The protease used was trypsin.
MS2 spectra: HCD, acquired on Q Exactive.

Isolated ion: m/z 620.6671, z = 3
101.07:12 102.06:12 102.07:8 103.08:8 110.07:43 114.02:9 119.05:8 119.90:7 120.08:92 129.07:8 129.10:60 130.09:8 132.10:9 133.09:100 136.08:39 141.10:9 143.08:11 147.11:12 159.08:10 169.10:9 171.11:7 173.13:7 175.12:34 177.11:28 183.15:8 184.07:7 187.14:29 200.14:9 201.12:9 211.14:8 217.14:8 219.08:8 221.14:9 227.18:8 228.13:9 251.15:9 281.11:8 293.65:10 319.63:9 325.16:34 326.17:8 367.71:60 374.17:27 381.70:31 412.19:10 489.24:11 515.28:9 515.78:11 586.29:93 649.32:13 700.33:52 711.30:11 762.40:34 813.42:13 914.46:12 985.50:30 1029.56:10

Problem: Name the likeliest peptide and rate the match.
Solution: LHFHNIIATLNPNAER - confident, 99%

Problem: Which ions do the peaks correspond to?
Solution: 102.06 is immonium E, 110.07 is immonium H, 120.08 is immonium F, 175.12 is y1, 200.14 is NI-CO internal, 227.18 is II internal, 228.13 is NI internal, 251.15 is b2, 293.65 is y5++, 325.16 is b5++, 381.70 is b6++, 489.24 is y4, 515.28 is b9-H2O++, 515.78 is b9-H2O++ iso1, 586.29 is y5, 649.32 is b5, 700.33 is y6, 762.40 is b6, 813.42 is y7, 914.46 is y8, 985.50 is y9, 1029.56 is b9-H2O

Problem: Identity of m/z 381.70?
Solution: m/z 381.70 = b6++; the first 6 residues (LHFHNI), charge 2+.

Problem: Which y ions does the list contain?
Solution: y1, y4, y5, y6, y7, y8 and y9.

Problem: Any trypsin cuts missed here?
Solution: None were missed.